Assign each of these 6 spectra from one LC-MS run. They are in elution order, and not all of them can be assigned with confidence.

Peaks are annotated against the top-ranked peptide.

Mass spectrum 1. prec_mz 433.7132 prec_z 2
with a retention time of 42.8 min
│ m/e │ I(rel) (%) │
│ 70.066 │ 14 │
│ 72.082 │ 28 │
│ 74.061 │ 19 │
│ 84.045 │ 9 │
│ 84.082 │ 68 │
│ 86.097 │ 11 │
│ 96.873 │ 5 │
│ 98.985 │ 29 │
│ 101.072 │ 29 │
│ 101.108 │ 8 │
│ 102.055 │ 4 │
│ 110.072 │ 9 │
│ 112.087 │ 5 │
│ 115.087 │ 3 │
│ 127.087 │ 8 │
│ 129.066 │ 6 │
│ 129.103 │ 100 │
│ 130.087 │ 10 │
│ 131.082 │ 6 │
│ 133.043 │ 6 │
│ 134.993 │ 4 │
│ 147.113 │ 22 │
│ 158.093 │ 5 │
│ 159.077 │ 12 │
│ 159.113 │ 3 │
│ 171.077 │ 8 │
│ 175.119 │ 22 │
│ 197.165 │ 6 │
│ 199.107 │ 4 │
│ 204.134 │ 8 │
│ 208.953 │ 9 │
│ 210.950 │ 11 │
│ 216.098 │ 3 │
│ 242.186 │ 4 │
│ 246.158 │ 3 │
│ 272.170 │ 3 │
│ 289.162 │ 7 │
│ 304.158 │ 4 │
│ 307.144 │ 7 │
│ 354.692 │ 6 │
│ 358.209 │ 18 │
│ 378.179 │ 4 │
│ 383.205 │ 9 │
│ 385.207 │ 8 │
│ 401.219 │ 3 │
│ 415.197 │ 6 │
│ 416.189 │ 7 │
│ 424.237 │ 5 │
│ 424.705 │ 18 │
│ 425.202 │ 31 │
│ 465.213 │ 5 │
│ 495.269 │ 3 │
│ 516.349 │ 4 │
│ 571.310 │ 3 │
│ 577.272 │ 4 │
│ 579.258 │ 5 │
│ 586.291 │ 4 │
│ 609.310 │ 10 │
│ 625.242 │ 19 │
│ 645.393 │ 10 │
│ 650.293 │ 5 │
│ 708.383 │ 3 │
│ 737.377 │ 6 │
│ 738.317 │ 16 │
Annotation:
- imm(K-NH3), 84.082
- imm(L/I), 86.097
- a1, 101.108
- y1-H2O, 129.103
- y1-NH3, 130.087
- imm(C(cam)), 133.043
- y1, 147.113
- b2, 242.186
- y2, 307.144
- y3, 378.179
- prec-H2O 2+, 424.705
- prec-NH3 2+, 425.202
- y4, 465.213
- y5, 625.242
Proposed sequence: KLC(+57.02)SAC(+57.02)K (95%)
Modifications: carbamidomethylation on C3 and carbamidomethylation on C6
Elemental formula: C34H63N11O11S2
Neutral mass: 865.412 Da

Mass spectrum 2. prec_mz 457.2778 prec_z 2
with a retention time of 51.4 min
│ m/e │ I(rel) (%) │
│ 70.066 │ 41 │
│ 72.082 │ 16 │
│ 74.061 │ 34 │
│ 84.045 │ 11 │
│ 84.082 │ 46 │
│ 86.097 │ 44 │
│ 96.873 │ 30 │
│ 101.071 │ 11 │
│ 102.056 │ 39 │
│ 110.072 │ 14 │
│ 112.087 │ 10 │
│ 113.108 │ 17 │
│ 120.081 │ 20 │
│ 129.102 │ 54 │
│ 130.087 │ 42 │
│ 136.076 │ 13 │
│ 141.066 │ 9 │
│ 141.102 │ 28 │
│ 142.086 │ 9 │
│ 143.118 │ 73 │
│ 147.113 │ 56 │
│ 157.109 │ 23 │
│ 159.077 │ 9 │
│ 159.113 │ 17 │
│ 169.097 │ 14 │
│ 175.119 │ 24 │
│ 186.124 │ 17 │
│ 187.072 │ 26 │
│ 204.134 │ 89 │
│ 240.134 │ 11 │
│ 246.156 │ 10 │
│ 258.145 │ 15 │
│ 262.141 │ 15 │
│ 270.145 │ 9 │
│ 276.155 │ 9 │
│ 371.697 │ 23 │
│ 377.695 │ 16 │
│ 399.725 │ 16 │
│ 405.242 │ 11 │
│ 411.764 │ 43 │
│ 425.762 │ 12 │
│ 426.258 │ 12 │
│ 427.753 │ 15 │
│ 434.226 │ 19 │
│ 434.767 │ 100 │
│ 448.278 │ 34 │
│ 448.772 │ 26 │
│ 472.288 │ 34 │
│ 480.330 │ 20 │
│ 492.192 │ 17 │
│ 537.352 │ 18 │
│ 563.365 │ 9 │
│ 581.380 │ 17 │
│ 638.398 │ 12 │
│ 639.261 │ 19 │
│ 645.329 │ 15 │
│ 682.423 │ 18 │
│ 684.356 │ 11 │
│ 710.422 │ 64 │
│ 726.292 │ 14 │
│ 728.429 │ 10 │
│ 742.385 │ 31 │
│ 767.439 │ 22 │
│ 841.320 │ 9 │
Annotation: no ion series assigned
Proposed sequence: unidentified
Neutral mass: 912.541 Da

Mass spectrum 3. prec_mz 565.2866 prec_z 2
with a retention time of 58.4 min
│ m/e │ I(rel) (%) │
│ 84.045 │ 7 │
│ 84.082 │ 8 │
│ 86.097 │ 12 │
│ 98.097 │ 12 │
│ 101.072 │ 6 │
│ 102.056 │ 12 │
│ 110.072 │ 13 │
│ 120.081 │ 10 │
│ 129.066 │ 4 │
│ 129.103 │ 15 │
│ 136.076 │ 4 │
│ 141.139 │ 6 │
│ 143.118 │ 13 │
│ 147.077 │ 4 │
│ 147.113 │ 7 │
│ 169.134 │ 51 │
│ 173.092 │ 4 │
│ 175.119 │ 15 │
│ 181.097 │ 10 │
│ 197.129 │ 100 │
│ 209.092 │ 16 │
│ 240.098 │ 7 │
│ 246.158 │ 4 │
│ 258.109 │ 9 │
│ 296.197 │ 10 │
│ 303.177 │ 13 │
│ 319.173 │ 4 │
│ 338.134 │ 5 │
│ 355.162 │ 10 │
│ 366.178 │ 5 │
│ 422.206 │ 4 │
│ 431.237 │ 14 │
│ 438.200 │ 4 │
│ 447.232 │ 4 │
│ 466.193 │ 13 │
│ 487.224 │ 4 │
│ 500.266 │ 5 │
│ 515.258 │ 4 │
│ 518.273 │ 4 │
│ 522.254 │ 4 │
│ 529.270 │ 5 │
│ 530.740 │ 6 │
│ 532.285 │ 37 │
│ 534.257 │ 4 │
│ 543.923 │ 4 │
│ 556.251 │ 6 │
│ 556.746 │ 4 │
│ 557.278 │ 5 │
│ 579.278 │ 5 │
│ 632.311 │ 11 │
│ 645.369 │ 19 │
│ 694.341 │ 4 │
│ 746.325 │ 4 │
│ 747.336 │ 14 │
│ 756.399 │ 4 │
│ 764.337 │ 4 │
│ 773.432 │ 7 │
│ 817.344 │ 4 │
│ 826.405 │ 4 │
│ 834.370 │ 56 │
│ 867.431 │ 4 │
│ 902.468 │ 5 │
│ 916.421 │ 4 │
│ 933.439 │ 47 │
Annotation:
- imm(Q-NH3), 84.045
- a1, 98.097
- imm(Q), 101.072
- a2, 169.134
- y1, 175.119
- b2, 197.129
- b3, 296.197
- y3, 319.173
- y4, 447.232
- y5, 518.273
- y6, 632.311
- y7, 747.336
- y8-NH3, 817.344
- y8, 834.370
- y9-NH3, 916.421
- y9, 933.439
Proposed sequence: (+26.02)-VAVSDNAQGSR (75%)
Neutral mass: 1128.559 Da
Likely interfering peptide: EPEQLTQQR (2+), giving y2 303.177, y3 431.237, y4 532.285, y5 645.369, y6 773.432, y7 902.468

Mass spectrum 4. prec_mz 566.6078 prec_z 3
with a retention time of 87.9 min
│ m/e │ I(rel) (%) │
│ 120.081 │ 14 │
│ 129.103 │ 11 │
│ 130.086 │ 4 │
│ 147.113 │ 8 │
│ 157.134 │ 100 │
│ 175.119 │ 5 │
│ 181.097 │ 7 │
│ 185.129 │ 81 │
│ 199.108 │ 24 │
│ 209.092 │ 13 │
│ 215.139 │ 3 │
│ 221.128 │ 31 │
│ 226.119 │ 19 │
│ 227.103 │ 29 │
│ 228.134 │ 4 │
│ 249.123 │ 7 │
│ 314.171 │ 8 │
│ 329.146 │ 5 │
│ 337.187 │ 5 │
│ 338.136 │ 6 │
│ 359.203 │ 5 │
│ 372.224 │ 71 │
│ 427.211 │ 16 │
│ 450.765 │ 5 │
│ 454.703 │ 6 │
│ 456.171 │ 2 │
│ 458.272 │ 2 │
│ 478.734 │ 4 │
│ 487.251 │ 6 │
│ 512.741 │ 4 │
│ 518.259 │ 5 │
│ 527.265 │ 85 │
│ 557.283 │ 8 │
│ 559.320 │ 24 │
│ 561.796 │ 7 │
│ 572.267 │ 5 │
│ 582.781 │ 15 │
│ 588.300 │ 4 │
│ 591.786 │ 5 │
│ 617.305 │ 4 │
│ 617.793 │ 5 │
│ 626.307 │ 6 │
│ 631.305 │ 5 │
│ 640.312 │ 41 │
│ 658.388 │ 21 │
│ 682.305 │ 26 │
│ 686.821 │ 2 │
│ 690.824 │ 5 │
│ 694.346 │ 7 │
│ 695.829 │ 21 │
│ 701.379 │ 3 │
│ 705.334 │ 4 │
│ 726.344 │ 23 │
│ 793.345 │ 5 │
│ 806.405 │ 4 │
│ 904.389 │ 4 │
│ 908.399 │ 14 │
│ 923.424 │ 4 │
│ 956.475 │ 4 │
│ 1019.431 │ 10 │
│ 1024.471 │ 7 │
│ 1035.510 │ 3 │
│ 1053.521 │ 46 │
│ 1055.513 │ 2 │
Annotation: no ion series assigned
Proposed sequence: not identified
Neutral mass: 1696.802 Da

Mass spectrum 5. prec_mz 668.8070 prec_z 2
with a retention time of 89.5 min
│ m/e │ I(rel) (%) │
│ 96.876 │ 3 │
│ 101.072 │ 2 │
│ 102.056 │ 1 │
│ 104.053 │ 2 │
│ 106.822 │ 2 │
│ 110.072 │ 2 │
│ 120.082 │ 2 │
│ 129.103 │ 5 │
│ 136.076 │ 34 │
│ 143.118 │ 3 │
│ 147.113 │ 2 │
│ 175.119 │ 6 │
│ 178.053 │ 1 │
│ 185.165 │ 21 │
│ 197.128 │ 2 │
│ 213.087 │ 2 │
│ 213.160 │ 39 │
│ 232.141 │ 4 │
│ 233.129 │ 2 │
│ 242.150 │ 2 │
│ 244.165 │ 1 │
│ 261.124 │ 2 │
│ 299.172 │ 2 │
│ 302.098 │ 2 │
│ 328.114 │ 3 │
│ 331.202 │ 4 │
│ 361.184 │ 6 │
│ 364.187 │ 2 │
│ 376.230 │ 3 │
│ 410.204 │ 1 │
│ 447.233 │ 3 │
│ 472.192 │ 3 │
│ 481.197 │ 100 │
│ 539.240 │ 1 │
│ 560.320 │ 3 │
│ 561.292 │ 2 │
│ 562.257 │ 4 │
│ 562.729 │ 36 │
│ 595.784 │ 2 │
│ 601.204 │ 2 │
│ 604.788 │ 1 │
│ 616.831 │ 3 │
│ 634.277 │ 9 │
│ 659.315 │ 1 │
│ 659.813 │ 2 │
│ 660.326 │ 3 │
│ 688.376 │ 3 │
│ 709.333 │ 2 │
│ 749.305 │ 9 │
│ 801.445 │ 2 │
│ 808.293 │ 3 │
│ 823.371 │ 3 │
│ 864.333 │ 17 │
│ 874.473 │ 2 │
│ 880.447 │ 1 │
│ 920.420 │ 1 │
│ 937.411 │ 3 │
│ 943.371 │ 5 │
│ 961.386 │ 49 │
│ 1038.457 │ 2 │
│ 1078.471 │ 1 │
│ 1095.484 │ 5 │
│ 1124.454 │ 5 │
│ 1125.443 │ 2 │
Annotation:
- imm(E), 102.056
- imm(Y), 136.076
- y1, 175.119
- a2, 185.165
- int(PN(+0.98)), 213.087
- b2, 213.160
- y2, 232.141
- int(YP-CO), 233.129
- int(YP), 261.124
- int(DEG), 302.098
- int(PN(+0.98)D), 328.114
- y3, 361.184
- y9-H2O 2+, 472.192
- y9 2+, 481.197
- y10 2+, 562.729
- y6, 634.277
- y7, 749.305
- y8, 864.333
- y9-H2O, 943.371
- y9, 961.386
- y10, 1124.454
Proposed sequence: VLYPN(+0.98)DGTDEGR (99%)
Modifications: deamidation on N5
Elemental formula: C56H85N15O23
Neutral mass: 1335.599 Da

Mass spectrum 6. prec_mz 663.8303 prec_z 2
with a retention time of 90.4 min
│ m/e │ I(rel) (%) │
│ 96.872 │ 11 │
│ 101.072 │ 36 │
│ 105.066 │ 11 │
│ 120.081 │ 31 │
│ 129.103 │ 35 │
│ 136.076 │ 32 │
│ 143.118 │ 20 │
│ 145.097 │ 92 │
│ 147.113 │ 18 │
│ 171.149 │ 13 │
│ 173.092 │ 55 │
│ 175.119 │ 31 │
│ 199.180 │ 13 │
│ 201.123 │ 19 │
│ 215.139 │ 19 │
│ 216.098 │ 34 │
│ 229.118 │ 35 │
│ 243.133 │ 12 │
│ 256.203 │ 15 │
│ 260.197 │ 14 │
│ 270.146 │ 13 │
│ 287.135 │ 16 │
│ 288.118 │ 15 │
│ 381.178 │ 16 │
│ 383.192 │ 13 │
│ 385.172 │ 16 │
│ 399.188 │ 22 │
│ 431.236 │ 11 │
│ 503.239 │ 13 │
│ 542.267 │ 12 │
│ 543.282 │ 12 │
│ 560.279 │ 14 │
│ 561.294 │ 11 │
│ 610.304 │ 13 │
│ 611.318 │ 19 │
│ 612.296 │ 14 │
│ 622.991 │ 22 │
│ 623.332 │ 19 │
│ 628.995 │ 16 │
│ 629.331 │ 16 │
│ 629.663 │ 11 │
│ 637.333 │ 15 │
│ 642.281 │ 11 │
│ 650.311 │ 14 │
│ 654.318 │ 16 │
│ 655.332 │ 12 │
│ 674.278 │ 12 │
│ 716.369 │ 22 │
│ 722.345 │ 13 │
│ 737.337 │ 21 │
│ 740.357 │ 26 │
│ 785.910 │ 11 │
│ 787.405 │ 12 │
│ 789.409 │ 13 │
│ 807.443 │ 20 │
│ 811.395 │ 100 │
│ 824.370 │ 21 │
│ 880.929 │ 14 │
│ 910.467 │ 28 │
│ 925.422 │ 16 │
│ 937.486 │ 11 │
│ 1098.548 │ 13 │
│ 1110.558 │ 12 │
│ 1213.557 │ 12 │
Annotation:
- imm(Q), 101.072
- y1-H2O, 129.103
- imm(Y), 136.076
- y1, 147.113
- a2, 215.139
- b2, 243.133
- y10 2+, 542.267
- y6, 637.333
- prec-H2O 2+, 654.318
- y8, 807.443
Proposed sequence: LEM(+15.99)EGLAAQGYK via the M+1 peak (35%)
Neutral mass: 1325.646 Da (M+1 peak)

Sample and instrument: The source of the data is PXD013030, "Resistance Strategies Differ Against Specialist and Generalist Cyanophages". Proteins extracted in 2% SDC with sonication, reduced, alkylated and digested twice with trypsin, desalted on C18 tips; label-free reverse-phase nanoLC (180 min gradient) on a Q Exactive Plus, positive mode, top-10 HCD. Sample details: organism: Synechococcus; treatment: cyanophage infection. Protein cleavage by trypsin. Acquired with HCD fragmentation.